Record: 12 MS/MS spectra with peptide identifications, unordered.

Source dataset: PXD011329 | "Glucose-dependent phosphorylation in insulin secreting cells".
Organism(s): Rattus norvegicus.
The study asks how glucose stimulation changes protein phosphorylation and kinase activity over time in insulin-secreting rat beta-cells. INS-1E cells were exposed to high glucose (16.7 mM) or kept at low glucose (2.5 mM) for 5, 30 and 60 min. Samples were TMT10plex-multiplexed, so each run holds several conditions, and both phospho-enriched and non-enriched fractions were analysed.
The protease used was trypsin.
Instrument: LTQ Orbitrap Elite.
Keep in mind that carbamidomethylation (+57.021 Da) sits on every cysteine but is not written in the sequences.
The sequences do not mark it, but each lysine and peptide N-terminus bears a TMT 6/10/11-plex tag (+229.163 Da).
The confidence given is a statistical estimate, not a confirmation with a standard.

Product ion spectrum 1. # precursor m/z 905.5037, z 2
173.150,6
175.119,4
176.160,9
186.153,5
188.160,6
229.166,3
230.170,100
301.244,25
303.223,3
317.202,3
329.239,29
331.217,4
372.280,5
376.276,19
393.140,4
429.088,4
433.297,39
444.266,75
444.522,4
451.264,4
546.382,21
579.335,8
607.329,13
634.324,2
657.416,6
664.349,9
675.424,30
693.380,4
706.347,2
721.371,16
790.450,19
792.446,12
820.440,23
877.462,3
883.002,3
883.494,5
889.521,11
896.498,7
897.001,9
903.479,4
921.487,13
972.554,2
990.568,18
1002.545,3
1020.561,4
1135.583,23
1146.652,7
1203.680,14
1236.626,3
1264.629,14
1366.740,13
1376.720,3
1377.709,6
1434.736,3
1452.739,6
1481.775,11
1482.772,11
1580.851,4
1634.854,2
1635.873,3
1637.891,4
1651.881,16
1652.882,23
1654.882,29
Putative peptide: VDYGGVTVDELGK
Confidence: 99%
Alternatives: n/a
Assignments:
173.150,6 <unassigned>
175.119,4 <unassigned>
176.160,9 <unassigned>
186.153,5 <unassigned>
188.160,6 <unassigned>
229.166,3 <unassigned>
230.170,100 <tag ion>
301.244,25 <a1>
303.223,3 <unassigned>
317.202,3 <unassigned>
329.239,29 <b1>
331.217,4 <unassigned>
372.280,5 <unassigned>
376.276,19 <y1>
393.140,4 <internal DYGG>
429.088,4 <unassigned>
433.297,39 <y2>
444.266,75 <b2>
444.522,4 <unassigned>
451.264,4 <unassigned>
546.382,21 <y3>
579.335,8 <a3>
607.329,13 <b3>
634.324,2 <unassigned>
657.416,6 <y4-18>
664.349,9 <b4>
675.424,30 <y4>
693.380,4 <a5>
706.347,2 <unassigned>
721.371,16 <b5>
790.450,19 <y5>
792.446,12 <a6>
820.440,23 <b6>
877.462,3 <unassigned>
883.002,3 <unassigned>
883.494,5 <unassigned>
889.521,11 <y6>
896.498,7 <p-18(2+)>
897.001,9 <p-18(2+)+i>
903.479,4 <b7-18>
921.487,13 <b7>
972.554,2 <y7-18>
990.568,18 <y7>
1002.545,3 <b8-18>
1020.561,4 <b8>
1135.583,23 <b9>
1146.652,7 <y9>
1203.680,14 <y10>
1236.626,3 <a10>
1264.629,14 <b10>
1366.740,13 <y11>
1376.720,3 <unassigned>
1377.709,6 <b11>
1434.736,3 <b12>
1452.739,6 <unassigned>
1481.775,11 <y12>
1482.772,11 <y12+i>
1580.851,4 <unassigned>
1634.854,2 <unassigned>
1635.873,3 <unassigned>
1637.891,4 <unassigned>
1651.881,16 <unassigned>
1652.882,23 <unassigned>
1654.882,29 <unassigned>

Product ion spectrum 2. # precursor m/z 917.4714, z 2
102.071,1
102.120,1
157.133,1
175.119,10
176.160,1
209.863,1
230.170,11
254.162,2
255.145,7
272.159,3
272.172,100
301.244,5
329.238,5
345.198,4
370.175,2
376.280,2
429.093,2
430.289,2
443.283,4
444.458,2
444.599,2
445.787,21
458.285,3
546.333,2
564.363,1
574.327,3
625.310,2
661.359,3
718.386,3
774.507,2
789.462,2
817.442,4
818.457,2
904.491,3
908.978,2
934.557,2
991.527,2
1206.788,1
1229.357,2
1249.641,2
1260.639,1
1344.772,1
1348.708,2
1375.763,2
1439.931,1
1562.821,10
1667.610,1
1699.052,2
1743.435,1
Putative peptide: VNMSGVSSSNGVVDPR
Confidence: 99%
Alternatives: n/a
Assignments:
102.071,1 <unassigned>
102.120,1 <unassigned>
157.133,1 <unassigned>
175.119,10 <y1>
176.160,1 <unassigned>
209.863,1 <unassigned>
230.170,11 <tag ion>
254.162,2 <y2-18>
255.145,7 <y2-17>
272.159,3 <unassigned>
272.172,100 <y2>
301.244,5 <a1>
329.238,5 <b1>
345.198,4 <unassigned>
370.175,2 <y3-17>
376.280,2 <unassigned>
429.093,2 <unassigned>
430.289,2 <unassigned>
443.283,4 <b2>
444.458,2 <unassigned>
444.599,2 <unassigned>
445.787,21 <unassigned>
458.285,3 <unassigned>
546.333,2 <a3>
564.363,1 <unassigned>
574.327,3 <b3>
625.310,2 <unassigned>
661.359,3 <b4>
718.386,3 <b5>
774.507,2 <unassigned>
789.462,2 <unassigned>
817.442,4 <b6>
818.457,2 <unassigned>
904.491,3 <b7>
908.978,2 <p-17(2+)>
934.557,2 <unassigned>
991.527,2 <b8>
1206.788,1 <unassigned>
1229.357,2 <unassigned>
1249.641,2 <unassigned>
1260.639,1 <y13>
1344.772,1 <unassigned>
1348.708,2 <b12>
1375.763,2 <unassigned>
1439.931,1 <unassigned>
1562.821,10 <unassigned>
1667.610,1 <unassigned>
1699.052,2 <unassigned>
1743.435,1 <unassigned>

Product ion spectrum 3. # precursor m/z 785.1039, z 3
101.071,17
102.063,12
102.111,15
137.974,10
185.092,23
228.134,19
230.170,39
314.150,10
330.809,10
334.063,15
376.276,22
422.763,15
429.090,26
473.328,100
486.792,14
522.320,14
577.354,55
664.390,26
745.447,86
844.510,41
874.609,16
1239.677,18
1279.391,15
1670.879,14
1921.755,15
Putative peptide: ISFPAVQAAPSFSNSFPK
Confidence: 90%
Alternatives: n/a
Assignments:
101.071,17 <Q immonium>
102.063,12 <unassigned>
102.111,15 <unassigned>
137.974,10 <unassigned>
185.092,23 <internal PS>
228.134,19 <internal VQ>
230.170,39 <tag ion>
314.150,10 <unassigned>
330.809,10 <unassigned>
334.063,15 <unassigned>
376.276,22 <y1>
422.763,15 <unassigned>
429.090,26 <unassigned>
473.328,100 <y2>
486.792,14 <unassigned>
522.320,14 <unassigned>
577.354,55 <b3>
664.390,26 <unassigned>
745.447,86 <b5>
844.510,41 <b6>
874.609,16 <unassigned>
1239.677,18 <unassigned>
1279.391,15 <unassigned>
1670.879,14 <unassigned>
1921.755,15 <unassigned>

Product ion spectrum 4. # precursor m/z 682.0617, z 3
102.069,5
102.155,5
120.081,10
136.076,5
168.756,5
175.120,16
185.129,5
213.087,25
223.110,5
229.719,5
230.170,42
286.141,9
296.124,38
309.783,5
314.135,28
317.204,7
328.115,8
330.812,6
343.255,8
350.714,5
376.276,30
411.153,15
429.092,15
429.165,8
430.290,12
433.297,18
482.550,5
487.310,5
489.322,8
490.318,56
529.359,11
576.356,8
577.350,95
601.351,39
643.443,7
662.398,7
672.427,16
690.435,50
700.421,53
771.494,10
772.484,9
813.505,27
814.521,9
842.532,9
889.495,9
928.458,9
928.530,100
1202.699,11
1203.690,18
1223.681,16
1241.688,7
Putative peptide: SLGNVIDPDTIISGGK
Confidence: 99%
Alternatives: n/a
Assignments:
102.069,5 <unassigned>
102.155,5 <unassigned>
120.081,10 <unassigned>
136.076,5 <unassigned>
168.756,5 <unassigned>
175.120,16 <unassigned>
185.129,5 <unassigned>
213.087,25 <internal DP>
223.110,5 <unassigned>
229.719,5 <unassigned>
230.170,42 <tag ion>
286.141,9 <unassigned>
296.124,38 <internal PDT-18>
309.783,5 <unassigned>
314.135,28 <internal PDT>
317.204,7 <b1>
328.115,8 <internal DPD>
330.812,6 <unassigned>
343.255,8 <unassigned>
350.714,5 <unassigned>
376.276,30 <y1>
411.153,15 <unassigned>
429.092,15 <unassigned>
429.165,8 <internal DPDT>
430.290,12 <b2>
433.297,18 <y2>
482.550,5 <unassigned>
487.310,5 <b3>
489.322,8 <unassigned>
490.318,56 <y3>
529.359,11 <unassigned>
576.356,8 <unassigned>
577.350,95 <y4>
601.351,39 <b4>
643.443,7 <unassigned>
662.398,7 <unassigned>
672.427,16 <y5-18>
690.435,50 <y5>
700.421,53 <b5>
771.494,10 <unassigned>
772.484,9 <unassigned>
813.505,27 <b6>
814.521,9 <unassigned>
842.532,9 <unassigned>
889.495,9 <unassigned>
928.458,9 <unassigned>
928.530,100 <b7>
1202.699,11 <unassigned>
1203.690,18 <unassigned>
1223.681,16 <unassigned>
1241.688,7 <unassigned>

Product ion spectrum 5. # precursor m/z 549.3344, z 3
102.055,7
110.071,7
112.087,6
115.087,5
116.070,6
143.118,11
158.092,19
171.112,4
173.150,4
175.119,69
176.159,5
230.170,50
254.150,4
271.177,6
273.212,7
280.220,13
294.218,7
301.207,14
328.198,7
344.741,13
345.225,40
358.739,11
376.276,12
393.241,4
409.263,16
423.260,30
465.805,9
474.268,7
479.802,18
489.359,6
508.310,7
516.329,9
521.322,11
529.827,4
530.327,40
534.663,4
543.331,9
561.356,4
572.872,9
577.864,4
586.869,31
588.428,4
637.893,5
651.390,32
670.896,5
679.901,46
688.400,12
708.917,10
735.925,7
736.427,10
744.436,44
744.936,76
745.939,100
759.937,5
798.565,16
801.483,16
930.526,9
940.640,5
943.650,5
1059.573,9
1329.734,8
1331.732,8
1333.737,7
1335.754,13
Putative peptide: KEELTLEGIR
Confidence: 99%
Alternatives: n/a
Assignments:
102.055,7 <E immonium>
110.071,7 <unassigned>
112.087,6 <R-17 immonium>
115.087,5 <unassigned>
116.070,6 <unassigned>
143.118,11 <internal GI-28>
158.092,19 <y1-17>
171.112,4 <internal GI>
173.150,4 <unassigned>
175.119,69 <y1>
176.159,5 <unassigned>
230.170,50 <tag ion>
254.150,4 <unassigned>
271.177,6 <y2-17>
273.212,7 <unassigned>
280.220,13 <unassigned>
294.218,7 <b1(2+)>
301.207,14 <unassigned>
328.198,7 <y3-17>
344.741,13 <unassigned>
345.225,40 <y3>
358.739,11 <b2(2+)>
376.276,12 <unassigned>
393.241,4 <unassigned>
409.263,16 <unassigned>
423.260,30 <b3(2+)>
465.805,9 <unassigned>
474.268,7 <y4>
479.802,18 <b4(2+)>
489.359,6 <unassigned>
508.310,7 <unassigned>
516.329,9 <unassigned>
521.322,11 <b5-18(2+)>
529.827,4 <unassigned>
530.327,40 <b5(2+)>
534.663,4 <unassigned>
543.331,9 <p-18(3+)>
561.356,4 <unassigned>
572.872,9 <unassigned>
577.864,4 <b6-18(2+)>
586.869,31 <b6(2+)>
588.428,4 <unassigned>
637.893,5 <unassigned>
651.390,32 <b7(2+)>
670.896,5 <b8-18(2+)>
679.901,46 <b8(2+)>
688.400,12 <y6>
708.917,10 <unassigned>
735.925,7 <unassigned>
736.427,10 <unassigned>
744.436,44 <unassigned>
744.936,76 <unassigned>
745.939,100 <unassigned>
759.937,5 <unassigned>
798.565,16 <unassigned>
801.483,16 <y7>
930.526,9 <y8>
940.640,5 <unassigned>
943.650,5 <unassigned>
1059.573,9 <y9>
1329.734,8 <unassigned>
1331.732,8 <unassigned>
1333.737,7 <unassigned>
1335.754,13 <unassigned>

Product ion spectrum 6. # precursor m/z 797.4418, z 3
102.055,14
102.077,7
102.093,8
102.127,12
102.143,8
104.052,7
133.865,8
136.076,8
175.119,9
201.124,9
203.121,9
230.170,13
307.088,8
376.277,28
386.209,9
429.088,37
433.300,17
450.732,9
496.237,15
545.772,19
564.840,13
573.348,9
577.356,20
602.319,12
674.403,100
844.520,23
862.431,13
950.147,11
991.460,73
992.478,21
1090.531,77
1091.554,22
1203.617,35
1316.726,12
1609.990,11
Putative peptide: TIEECEVILMVGLPGSGK
Confidence: 99%
Alternatives: n/a
Assignments:
102.055,14 <E immonium>
102.077,7 <unassigned>
102.093,8 <unassigned>
102.127,12 <unassigned>
102.143,8 <unassigned>
104.052,7 <M immonium>
133.865,8 <unassigned>
136.076,8 <unassigned>
175.119,9 <unassigned>
201.124,9 <unassigned>
203.121,9 <unassigned>
230.170,13 <tag ion>
307.088,8 <unassigned>
376.277,28 <y1>
386.209,9 <unassigned>
429.088,37 <unassigned>
433.300,17 <y2>
450.732,9 <unassigned>
496.237,15 <unassigned>
545.772,19 <unassigned>
564.840,13 <unassigned>
573.348,9 <b3>
577.356,20 <y4>
602.319,12 <unassigned>
674.403,100 <y5>
844.520,23 <y7>
862.431,13 <b5>
950.147,11 <unassigned>
991.460,73 <b6>
992.478,21 <unassigned>
1090.531,77 <b7>
1091.554,22 <unassigned>
1203.617,35 <b8>
1316.726,12 <b9>
1609.990,11 <unassigned>

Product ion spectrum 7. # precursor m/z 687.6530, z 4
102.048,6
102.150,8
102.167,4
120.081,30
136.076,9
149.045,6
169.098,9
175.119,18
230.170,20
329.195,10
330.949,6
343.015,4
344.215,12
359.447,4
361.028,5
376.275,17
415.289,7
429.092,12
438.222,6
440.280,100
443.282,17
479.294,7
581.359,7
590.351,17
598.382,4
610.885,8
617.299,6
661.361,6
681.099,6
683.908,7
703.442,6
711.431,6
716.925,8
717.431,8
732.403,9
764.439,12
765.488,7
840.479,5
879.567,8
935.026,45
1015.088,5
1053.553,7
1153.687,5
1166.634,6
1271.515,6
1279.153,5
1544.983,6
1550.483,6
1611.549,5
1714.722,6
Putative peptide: NVFIIGATNRPDIIDPAILRPGR
Confidence: 90%
Alternatives: n/a
Assignments:
102.048,6 <unassigned>
102.150,8 <unassigned>
102.167,4 <unassigned>
120.081,30 <F immonium>
136.076,9 <unassigned>
149.045,6 <unassigned>
169.098,9 <internal PA>
175.119,18 <y1>
230.170,20 <tag ion>
329.195,10 <y3>
330.949,6 <unassigned>
343.015,4 <unassigned>
344.215,12 <b1>
359.447,4 <unassigned>
361.028,5 <unassigned>
376.275,17 <unassigned>
415.289,7 <a2>
429.092,12 <unassigned>
438.222,6 <unassigned>
440.280,100 <y8(2+)>
443.282,17 <b2>
479.294,7 <unassigned>
581.359,7 <y5-17>
590.351,17 <b3>
598.382,4 <y5>
610.885,8 <y11(2+)>
617.299,6 <unassigned>
661.361,6 <unassigned>
681.099,6 <unassigned>
683.908,7 <unassigned>
703.442,6 <b4>
711.431,6 <unassigned>
716.925,8 <y13(2+)>
717.431,8 <y13(2+)+i>
732.403,9 <unassigned>
764.439,12 <b12(2+)>
765.488,7 <y7-17>
840.479,5 <unassigned>
879.567,8 <y8>
935.026,45 <b15(2+)>
1015.088,5 <unassigned>
1053.553,7 <unassigned>
1153.687,5 <unassigned>
1166.634,6 <unassigned>
1271.515,6 <unassigned>
1279.153,5 <unassigned>
1544.983,6 <unassigned>
1550.483,6 <unassigned>
1611.549,5 <unassigned>
1714.722,6 <unassigned>

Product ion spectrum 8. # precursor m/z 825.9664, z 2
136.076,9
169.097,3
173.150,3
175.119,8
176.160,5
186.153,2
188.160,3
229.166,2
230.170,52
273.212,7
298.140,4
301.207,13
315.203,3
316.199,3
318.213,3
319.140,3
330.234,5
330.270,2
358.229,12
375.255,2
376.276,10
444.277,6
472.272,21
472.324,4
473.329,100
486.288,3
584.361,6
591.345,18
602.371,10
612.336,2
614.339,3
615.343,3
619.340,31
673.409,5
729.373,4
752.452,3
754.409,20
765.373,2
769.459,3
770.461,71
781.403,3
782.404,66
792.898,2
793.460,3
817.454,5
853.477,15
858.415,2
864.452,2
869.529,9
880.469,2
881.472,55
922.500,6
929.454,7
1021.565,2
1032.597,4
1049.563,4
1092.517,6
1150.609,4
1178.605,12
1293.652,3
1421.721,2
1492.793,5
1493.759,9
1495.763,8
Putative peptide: AGNFYVPAEPK
Confidence: 99%
Alternatives: n/a
Assignments:
136.076,9 <Y immonium>
169.097,3 <internal PA>
173.150,3 <unassigned>
175.119,8 <unassigned>
176.160,5 <unassigned>
186.153,2 <unassigned>
188.160,3 <unassigned>
229.166,2 <unassigned>
230.170,52 <tag ion>
273.212,7 <a1>
298.140,4 <internal PAE>
301.207,13 <b1>
315.203,3 <unassigned>
316.199,3 <unassigned>
318.213,3 <unassigned>
319.140,3 <internal GNF>
330.234,5 <a2>
330.270,2 <unassigned>
358.229,12 <b2>
375.255,2 <unassigned>
376.276,10 <y1>
444.277,6 <a3>
472.272,21 <b3>
472.324,4 <unassigned>
473.329,100 <y2>
486.288,3 <unassigned>
584.361,6 <y3-18>
591.345,18 <a4>
602.371,10 <y3>
612.336,2 <unassigned>
614.339,3 <unassigned>
615.343,3 <unassigned>
619.340,31 <b4>
673.409,5 <y4>
729.373,4 <unassigned>
752.452,3 <y5-18>
754.409,20 <a5>
765.373,2 <b5-17>
769.459,3 <unassigned>
770.461,71 <y5>
781.403,3 <unassigned>
782.404,66 <b5>
792.898,2 <unassigned>
793.460,3 <unassigned>
817.454,5 <p-17(2+)>
853.477,15 <a6>
858.415,2 <unassigned>
864.452,2 <b6-17>
869.529,9 <y6>
880.469,2 <unassigned>
881.472,55 <b6>
922.500,6 <unassigned>
929.454,7 <unassigned>
1021.565,2 <a8>
1032.597,4 <y7>
1049.563,4 <b8>
1092.517,6 <unassigned>
1150.609,4 <a9>
1178.605,12 <b9>
1293.652,3 <unassigned>
1421.721,2 <unassigned>
1492.793,5 <unassigned>
1493.759,9 <unassigned>
1495.763,8 <unassigned>

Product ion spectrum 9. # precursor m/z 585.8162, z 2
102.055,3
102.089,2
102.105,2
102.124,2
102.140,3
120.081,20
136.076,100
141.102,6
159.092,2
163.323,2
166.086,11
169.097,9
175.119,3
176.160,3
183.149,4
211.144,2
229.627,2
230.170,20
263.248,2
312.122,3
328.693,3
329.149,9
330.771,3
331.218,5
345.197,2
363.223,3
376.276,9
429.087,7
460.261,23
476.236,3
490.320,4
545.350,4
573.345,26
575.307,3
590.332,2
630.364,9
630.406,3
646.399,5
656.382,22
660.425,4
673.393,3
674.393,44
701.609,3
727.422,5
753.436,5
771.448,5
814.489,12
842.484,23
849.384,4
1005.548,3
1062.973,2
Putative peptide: TELTPAYF
Confidence: 99%
Alternatives: n/a
Assignments:
102.055,3 <E immonium>
102.089,2 <unassigned>
102.105,2 <unassigned>
102.124,2 <unassigned>
102.140,3 <unassigned>
120.081,20 <F immonium>
136.076,100 <Y immonium>
141.102,6 <internal PA-28>
159.092,2 <unassigned>
163.323,2 <unassigned>
166.086,11 <y1>
169.097,9 <internal PA>
175.119,3 <unassigned>
176.160,3 <unassigned>
183.149,4 <unassigned>
211.144,2 <unassigned>
229.627,2 <unassigned>
230.170,20 <tag ion>
263.248,2 <unassigned>
312.122,3 <unassigned>
328.693,3 <unassigned>
329.149,9 <y2>
330.771,3 <unassigned>
331.218,5 <b1>
345.197,2 <unassigned>
363.223,3 <unassigned>
376.276,9 <unassigned>
429.087,7 <unassigned>
460.261,23 <b2>
476.236,3 <unassigned>
490.320,4 <unassigned>
545.350,4 <a3>
573.345,26 <b3>
575.307,3 <unassigned>
590.332,2 <unassigned>
630.364,9 <unassigned>
630.406,3 <unassigned>
646.399,5 <a4>
656.382,22 <b4-18>
660.425,4 <unassigned>
673.393,3 <unassigned>
674.393,44 <b4>
701.609,3 <unassigned>
727.422,5 <unassigned>
753.436,5 <b5-18>
771.448,5 <b5>
814.489,12 <a6>
842.484,23 <b6>
849.384,4 <unassigned>
1005.548,3 <b7>
1062.973,2 <unassigned>

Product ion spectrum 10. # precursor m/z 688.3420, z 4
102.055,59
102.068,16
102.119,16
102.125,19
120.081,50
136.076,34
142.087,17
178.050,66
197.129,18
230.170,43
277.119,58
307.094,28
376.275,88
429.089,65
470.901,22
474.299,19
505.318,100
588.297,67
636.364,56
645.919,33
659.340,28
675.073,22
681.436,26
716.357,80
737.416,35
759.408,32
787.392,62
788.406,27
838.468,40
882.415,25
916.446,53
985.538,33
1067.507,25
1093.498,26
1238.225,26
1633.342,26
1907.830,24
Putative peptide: WGDAGAEYVVESTGNFTTMEK
Confidence: 99%
Alternatives: n/a
Assignments:
102.055,59 <E immonium>
102.068,16 <unassigned>
102.119,16 <unassigned>
102.125,19 <unassigned>
120.081,50 <F immonium>
136.076,34 <Y immonium>
142.087,17 <unassigned>
178.050,66 <unassigned>
197.129,18 <unassigned>
230.170,43 <tag ion>
277.119,58 <unassigned>
307.094,28 <unassigned>
376.275,88 <y1>
429.089,65 <unassigned>
470.901,22 <unassigned>
474.299,19 <unassigned>
505.318,100 <y2>
588.297,67 <b3>
636.364,56 <y3>
645.919,33 <unassigned>
659.340,28 <b4>
675.073,22 <unassigned>
681.436,26 <unassigned>
716.357,80 <b5>
737.416,35 <y4>
759.408,32 <a6>
787.392,62 <b6>
788.406,27 <unassigned>
838.468,40 <y5>
882.415,25 <unassigned>
916.446,53 <b7>
985.538,33 <y6>
1067.507,25 <unassigned>
1093.498,26 <unassigned>
1238.225,26 <unassigned>
1633.342,26 <unassigned>
1907.830,24 <unassigned>

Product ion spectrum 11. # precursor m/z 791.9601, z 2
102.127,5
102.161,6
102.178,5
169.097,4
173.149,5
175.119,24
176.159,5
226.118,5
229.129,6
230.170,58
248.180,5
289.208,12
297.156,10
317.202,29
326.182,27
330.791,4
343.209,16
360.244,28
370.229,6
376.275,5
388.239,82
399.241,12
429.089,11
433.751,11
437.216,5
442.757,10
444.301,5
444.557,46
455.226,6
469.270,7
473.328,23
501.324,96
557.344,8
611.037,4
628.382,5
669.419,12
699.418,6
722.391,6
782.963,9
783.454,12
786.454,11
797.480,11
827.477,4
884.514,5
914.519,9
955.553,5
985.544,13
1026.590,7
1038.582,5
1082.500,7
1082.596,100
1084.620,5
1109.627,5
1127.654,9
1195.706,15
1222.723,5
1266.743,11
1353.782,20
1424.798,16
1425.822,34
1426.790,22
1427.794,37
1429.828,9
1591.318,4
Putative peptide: SALPAQSAATLPAR
Confidence: 99%
Alternatives: n/a
Assignments:
102.127,5 <unassigned>
102.161,6 <unassigned>
102.178,5 <unassigned>
169.097,4 <internal PA>
173.149,5 <unassigned>
175.119,24 <y1>
176.159,5 <unassigned>
226.118,5 <unassigned>
229.129,6 <y2-17>
230.170,58 <tag ion>
248.180,5 <unassigned>
289.208,12 <a1>
297.156,10 <internal PAQ>
317.202,29 <b1>
326.182,27 <y3-17>
330.791,4 <unassigned>
343.209,16 <y3>
360.244,28 <a2>
370.229,6 <b2-18>
376.275,5 <unassigned>
388.239,82 <b2>
399.241,12 <unassigned>
429.089,11 <unassigned>
433.751,11 <unassigned>
437.216,5 <unassigned>
442.757,10 <unassigned>
444.301,5 <unassigned>
444.557,46 <unassigned>
455.226,6 <internal PAQSA>
469.270,7 <unassigned>
473.328,23 <a3>
501.324,96 <b3>
557.344,8 <y5>
611.037,4 <unassigned>
628.382,5 <y6>
669.419,12 <b5>
699.418,6 <y7>
722.391,6 <unassigned>
782.963,9 <p-18(2+)>
783.454,12 <p-17(2+)>
786.454,11 <y8>
797.480,11 <b6>
827.477,4 <unassigned>
884.514,5 <b7>
914.519,9 <y9>
955.553,5 <b8>
985.544,13 <y10>
1026.590,7 <b9>
1038.582,5 <unassigned>
1082.500,7 <unassigned>
1082.596,100 <y11>
1084.620,5 <unassigned>
1109.627,5 <b10-18>
1127.654,9 <b10>
1195.706,15 <y12>
1222.723,5 <b11-18>
1266.743,11 <y13>
1353.782,20 <unassigned>
1424.798,16 <unassigned>
1425.822,34 <unassigned>
1426.790,22 <unassigned>
1427.794,37 <unassigned>
1429.828,9 <unassigned>
1591.318,4 <unassigned>

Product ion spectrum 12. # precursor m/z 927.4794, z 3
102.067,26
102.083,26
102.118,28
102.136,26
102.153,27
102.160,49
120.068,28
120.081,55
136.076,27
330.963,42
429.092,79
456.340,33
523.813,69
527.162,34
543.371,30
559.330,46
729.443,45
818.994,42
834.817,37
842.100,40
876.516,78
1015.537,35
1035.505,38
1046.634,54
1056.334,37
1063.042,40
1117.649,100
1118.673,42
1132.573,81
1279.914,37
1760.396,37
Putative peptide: LISGEFIGALAMSEPNAGSDVVSMR
Confidence: 90%
Alternatives: n/a
Assignments:
102.067,26 <unassigned>
102.083,26 <unassigned>
102.118,28 <unassigned>
102.136,26 <unassigned>
102.153,27 <unassigned>
102.160,49 <unassigned>
120.068,28 <unassigned>
120.081,55 <F immonium>
136.076,27 <unassigned>
330.963,42 <unassigned>
429.092,79 <unassigned>
456.340,33 <b2>
523.813,69 <unassigned>
527.162,34 <unassigned>
543.371,30 <b3>
559.330,46 <unassigned>
729.443,45 <b5>
818.994,42 <unassigned>
834.817,37 <unassigned>
842.100,40 <unassigned>
876.516,78 <b6>
1015.537,35 <unassigned>
1035.505,38 <y10>
1046.634,54 <b8>
1056.334,37 <unassigned>
1063.042,40 <unassigned>
1117.649,100 <b9>
1118.673,42 <unassigned>
1132.573,81 <y11>
1279.914,37 <unassigned>
1760.396,37 <unassigned>